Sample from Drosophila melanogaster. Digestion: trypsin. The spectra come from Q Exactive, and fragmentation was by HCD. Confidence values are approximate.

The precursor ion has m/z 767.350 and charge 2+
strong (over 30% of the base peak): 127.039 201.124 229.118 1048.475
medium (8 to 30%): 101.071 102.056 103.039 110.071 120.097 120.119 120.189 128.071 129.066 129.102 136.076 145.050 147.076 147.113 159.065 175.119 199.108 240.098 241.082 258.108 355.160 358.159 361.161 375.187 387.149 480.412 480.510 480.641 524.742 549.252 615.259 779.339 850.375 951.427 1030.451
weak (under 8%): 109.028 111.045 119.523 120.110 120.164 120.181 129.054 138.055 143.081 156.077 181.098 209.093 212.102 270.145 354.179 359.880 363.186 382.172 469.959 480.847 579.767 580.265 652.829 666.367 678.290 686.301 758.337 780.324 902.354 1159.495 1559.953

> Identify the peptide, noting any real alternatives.
VEEQPTATEDATDK (0.99)

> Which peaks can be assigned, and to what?
147.113: y1
363.186: y3
549.252: y5
678.290: y6
779.339: y7
850.375: y8
951.427: y9
1048.475: y10
524.742: y10^2+
229.118: b2
358.159: b3
129.102: y1-H2O
1159.495: y11-NH3
579.767: y11-H2O^2+
580.265: y11-NH3^2+
201.124: a2
758.337: prec-H2O^2+
181.098: int(PT-H2O)
199.108: int(PT)
240.098: int(EQ-H2O)
258.108: int(EQ)
270.145: int(PTA)
355.160: int(EQP)
387.149: int(EEQ)
615.259: int(PTATED)
101.071: Imm-Q
102.056: Imm-E

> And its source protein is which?
ATP-dependent helicase brm (brm, P25439), residues 706 to 719.

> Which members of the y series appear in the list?
y1, y3, y5, y6, y7, y8, y9 and y10.

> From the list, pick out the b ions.
b2 and b3.

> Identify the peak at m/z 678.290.
m/z 678.290 is labelled y6, which refers to the last 6 residues (EDATDK), charge 1+.